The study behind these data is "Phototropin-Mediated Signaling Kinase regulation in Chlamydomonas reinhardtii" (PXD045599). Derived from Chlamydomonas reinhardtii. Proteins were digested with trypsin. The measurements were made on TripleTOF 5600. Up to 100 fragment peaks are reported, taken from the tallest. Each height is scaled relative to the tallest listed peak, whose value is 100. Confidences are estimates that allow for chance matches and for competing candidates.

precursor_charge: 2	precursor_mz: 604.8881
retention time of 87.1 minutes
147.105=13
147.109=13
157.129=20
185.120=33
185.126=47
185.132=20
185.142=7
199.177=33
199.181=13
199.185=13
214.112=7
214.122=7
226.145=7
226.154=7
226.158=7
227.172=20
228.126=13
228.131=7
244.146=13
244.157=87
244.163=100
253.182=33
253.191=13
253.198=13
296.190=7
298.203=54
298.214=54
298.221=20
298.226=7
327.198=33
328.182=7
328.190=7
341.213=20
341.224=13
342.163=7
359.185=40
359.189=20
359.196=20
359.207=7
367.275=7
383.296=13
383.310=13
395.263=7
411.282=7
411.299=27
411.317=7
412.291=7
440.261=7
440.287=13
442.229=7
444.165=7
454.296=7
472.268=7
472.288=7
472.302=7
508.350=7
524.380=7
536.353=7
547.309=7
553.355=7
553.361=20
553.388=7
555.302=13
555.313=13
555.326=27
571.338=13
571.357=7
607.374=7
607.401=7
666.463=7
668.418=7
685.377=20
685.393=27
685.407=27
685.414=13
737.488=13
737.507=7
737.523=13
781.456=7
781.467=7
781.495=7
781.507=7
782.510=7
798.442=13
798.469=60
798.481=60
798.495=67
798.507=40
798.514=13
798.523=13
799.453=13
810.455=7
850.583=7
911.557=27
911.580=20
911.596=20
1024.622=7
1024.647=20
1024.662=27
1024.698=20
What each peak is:
y2 244.16
y7 798.47
b3 298.21
b2 185.13
b4 411.30
y6 685.39
y8 911.56
y3 359.20
y9 1024.65
internal-ILNV 440.29
y5 571.34
b7 737.49
y2-H2O 226.15
y3-NH3 342.16
internal-NVID 442.23
y4 472.27
b5 524.38
y7-NH3 781.46
b8 850.58
ID: LALILNVIDPK
Estimated confidence: 99%
Precursor mass error: +6.3 ppm
Intensity explained: 27%
Neutral mass: 1207.762 Da
Order taken from the database: L1-A2, P10-K11